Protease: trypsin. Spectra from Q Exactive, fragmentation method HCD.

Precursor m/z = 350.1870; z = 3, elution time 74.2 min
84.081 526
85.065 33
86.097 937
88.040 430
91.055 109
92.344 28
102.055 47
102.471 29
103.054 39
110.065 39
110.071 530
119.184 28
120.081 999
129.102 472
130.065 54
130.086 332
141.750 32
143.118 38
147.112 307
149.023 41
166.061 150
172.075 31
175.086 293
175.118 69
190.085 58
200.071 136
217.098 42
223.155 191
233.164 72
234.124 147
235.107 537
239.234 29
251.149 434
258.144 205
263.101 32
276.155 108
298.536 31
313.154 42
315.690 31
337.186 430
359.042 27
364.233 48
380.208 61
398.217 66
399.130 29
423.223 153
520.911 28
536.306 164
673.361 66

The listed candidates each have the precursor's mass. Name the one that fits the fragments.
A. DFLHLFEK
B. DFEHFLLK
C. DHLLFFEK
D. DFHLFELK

A
b and y ions matched: 7 for A, 2 for B, 3 for C and 3 for D.

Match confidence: secure
Labelled peaks:
immonium F	120.081
immonium L/I	86.097
a2	235.107
immonium H	110.071
immonium K-NH3	84.081
y1-H2O	129.102
LH internal	251.149
y5++	337.186
a1	88.040
y1-NH3	130.086
y1	147.112
y2-H2O	258.144
LH-CO internal	223.155
y4	536.306
y3	423.223
y2	276.155
y5	673.361
FLH internal	398.217
LHL internal	364.233
immonium E	102.055
b2	263.101